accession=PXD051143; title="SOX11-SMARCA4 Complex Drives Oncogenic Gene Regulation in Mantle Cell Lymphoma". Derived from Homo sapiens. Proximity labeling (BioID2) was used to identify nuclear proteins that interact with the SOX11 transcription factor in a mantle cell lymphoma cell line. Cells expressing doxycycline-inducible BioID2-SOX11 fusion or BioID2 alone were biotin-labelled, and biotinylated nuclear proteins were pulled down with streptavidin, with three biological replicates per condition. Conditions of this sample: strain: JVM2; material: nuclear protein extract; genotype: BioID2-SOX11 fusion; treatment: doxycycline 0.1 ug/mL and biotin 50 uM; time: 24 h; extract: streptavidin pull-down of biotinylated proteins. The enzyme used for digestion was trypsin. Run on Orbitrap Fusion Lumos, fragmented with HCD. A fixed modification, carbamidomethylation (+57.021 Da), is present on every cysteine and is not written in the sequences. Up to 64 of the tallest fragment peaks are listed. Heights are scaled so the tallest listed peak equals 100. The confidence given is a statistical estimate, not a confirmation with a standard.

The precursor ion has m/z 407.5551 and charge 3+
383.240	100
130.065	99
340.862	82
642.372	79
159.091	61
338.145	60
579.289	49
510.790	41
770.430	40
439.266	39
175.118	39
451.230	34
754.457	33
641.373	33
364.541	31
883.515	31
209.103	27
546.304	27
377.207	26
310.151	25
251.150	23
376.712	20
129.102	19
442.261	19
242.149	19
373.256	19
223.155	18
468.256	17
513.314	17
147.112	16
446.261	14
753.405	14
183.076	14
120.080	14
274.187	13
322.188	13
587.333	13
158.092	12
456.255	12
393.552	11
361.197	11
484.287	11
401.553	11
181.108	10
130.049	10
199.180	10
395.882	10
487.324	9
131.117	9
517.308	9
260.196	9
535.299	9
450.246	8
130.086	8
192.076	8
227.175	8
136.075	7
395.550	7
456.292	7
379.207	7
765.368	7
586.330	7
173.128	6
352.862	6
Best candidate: ELSLVEVEFR (90%)
PTMs: none | Molecular formula: C55H89N13O18 | Precursor mass error: -1.1 ppm | Share of listed intensity explained: 15% | From protein: Short transient receptor potential channel 1 (TRPC1, P48995) | Protein positions: 246-255 | Taxon: Homo sapiens | Measured neutral mass: 1219.643 Da
Explained peaks:
F immonium: 120.080
y1-NH3: 158.092
y1: 175.118
y2: 322.188
y9^3: 364.541
parent-H2O^3: 401.553
y3: 451.230
y9^2: 546.304
b7: 770.430